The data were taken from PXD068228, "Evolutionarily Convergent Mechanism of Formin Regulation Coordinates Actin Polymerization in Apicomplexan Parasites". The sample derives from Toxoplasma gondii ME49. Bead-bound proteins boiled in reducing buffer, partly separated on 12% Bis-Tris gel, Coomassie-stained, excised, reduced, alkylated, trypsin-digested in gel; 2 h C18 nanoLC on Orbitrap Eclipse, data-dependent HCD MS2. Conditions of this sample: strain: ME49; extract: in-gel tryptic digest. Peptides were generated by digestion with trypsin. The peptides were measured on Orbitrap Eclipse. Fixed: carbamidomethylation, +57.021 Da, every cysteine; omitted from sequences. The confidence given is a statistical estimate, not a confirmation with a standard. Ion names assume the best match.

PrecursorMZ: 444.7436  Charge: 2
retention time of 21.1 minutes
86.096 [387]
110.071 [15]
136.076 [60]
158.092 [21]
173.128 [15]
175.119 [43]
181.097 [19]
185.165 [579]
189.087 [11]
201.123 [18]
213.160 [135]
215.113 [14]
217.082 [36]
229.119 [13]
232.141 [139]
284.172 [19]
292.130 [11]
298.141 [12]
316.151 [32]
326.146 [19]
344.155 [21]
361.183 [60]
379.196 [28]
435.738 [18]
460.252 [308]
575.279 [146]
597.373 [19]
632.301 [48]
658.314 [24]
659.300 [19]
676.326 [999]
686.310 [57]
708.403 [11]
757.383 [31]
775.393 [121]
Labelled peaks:
- 86.10: imm. L/I
- 158.09: y1-17
- 173.13: internal VT-28
- 175.12: y1
- 185.17: a2
- 189.09: internal TD-28
- 201.12: internal VT
- 213.16: b2
- 215.11: y2-17
- 217.08: internal TD
- 229.12: internal VE
- 232.14: y2
- 298.14: internal VTD-18
- 316.15: internal VTD
- 344.16: y3-17
- 361.18: y3
- 379.20: y7-18^2
- 435.74: precursor-18^2
- 460.25: y4
- 575.28: y5
- 658.31: y6-18
- 659.30: y6-17
- 676.33: y6
- 757.38: y7-18
- 775.39: y7
Possible peptides:
1. LVTDVEGR (99%)
Precursor error: +1.6 ppm
Explained intensity: 92%
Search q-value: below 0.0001
Precursor neutral mass: 887.473 Da